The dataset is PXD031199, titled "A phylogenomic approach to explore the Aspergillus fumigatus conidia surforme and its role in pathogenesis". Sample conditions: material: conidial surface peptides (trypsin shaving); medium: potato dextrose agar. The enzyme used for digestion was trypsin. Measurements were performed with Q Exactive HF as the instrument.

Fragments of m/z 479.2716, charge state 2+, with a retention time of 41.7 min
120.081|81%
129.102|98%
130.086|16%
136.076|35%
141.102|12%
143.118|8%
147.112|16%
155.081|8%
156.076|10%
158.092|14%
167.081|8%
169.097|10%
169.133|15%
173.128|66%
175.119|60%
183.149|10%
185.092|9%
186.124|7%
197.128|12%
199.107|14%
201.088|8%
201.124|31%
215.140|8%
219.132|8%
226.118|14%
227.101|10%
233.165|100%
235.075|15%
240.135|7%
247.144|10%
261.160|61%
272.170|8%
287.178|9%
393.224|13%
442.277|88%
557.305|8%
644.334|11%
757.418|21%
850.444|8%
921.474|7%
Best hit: SIISDPVAR
Chance of being right: 99%
Modified residues: none
Theoretical neutral mass: 956.5291 Da
Mass error: -0.5 ppm
Matched intensity: 31%
Bond coverage: 5 of 8
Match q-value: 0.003
Neutral mass: 956.529 Da
Residues the ladder does not order: S1-I2, P6-A8
Matched peaks: 158.09 (y1-NH3), 173.13 (a2), 175.12 (y1), 201.12 (b2), 442.28 (y4), 557.31 (y5), 644.33 (y6), 757.42 (y7)